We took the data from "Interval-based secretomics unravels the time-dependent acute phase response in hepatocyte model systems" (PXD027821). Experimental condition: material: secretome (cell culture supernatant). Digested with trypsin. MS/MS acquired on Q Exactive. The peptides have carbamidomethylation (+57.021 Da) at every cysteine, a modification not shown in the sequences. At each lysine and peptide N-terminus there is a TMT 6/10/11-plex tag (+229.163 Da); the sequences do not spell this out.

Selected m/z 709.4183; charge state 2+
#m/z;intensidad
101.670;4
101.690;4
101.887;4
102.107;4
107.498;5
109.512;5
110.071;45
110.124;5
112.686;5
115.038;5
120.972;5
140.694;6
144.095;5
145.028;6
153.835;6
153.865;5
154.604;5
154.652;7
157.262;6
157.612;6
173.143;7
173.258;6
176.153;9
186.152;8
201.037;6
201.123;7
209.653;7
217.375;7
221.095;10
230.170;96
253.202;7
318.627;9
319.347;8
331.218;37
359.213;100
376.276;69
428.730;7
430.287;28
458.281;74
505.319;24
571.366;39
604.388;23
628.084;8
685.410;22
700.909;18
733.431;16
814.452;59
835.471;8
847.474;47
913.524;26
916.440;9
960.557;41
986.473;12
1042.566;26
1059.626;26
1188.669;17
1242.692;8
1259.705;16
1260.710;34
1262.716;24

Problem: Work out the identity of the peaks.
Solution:
m/z 359.213: b1
m/z 230.170: tag ion
m/z 458.281: b2
m/z 376.276: y1
m/z 814.452: b5
m/z 847.474: y5
m/z 960.557: y6
m/z 571.366: b3
m/z 331.218: a1
m/z 430.287: a2
m/z 913.524: b6
m/z 1042.566: b7
m/z 1059.626: y7
m/z 505.319: y2
m/z 604.388: y3
m/z 685.410: b4
m/z 700.909: precursor-NH3(2+)
m/z 733.431: y4

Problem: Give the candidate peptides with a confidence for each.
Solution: EVINEVEK (confident)

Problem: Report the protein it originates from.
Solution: STE20-like serine/threonine-protein kinase (SLK, Q9H2G2), residues 928 to 935.

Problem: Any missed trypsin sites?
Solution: No missed cleavages.

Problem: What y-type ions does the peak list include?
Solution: y1, y2, y3, y4, y5, y6 and y7.

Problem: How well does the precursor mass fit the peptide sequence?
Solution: The expected m/z is 709.4188, making the error -0.7 ppm.